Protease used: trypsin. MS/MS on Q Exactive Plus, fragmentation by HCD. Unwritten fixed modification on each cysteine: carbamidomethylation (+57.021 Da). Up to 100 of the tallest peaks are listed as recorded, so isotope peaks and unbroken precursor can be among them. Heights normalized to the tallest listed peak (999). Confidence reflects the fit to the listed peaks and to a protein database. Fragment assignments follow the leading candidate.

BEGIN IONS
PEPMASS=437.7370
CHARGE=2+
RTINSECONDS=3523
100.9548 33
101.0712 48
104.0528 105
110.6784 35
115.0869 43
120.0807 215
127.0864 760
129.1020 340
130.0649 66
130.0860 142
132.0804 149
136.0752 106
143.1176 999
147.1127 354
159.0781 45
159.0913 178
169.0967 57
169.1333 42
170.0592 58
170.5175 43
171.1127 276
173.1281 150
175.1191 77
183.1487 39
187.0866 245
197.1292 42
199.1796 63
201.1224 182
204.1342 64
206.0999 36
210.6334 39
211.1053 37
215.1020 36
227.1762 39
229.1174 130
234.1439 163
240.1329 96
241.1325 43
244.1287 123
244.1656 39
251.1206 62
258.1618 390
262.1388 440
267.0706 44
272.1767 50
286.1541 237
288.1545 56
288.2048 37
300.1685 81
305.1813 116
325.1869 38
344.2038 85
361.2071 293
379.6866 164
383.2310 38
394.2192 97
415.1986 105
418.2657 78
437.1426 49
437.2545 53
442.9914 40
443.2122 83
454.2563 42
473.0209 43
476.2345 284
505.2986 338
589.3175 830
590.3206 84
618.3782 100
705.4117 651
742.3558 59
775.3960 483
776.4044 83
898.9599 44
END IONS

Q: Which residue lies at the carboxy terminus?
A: Lysine (K)

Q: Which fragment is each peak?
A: 147.1127 y1; 262.1388 y2; 361.2071 y3; 476.2345 y4; 589.3175 y5; 775.3960 y6; 286.1541 b2; 129.1020 y1-H2O; 130.0860 y1-NH3; 244.1287 y2-H2O; 379.6866 y6-NH3++; 258.1618 a2; 415.1986 internal WLD; 443.2122 internal LDVD; 159.0913 imm(W); 590.3206 y5 isotope; 776.4044 y6 isotope

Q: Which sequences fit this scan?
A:
#1 VWLDVDK (prob. 99%)

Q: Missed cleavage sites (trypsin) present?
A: None present.

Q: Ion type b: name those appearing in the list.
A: b2.

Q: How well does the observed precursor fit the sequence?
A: Theoretical m/z = 437.7371, thus error = -0.2 ppm.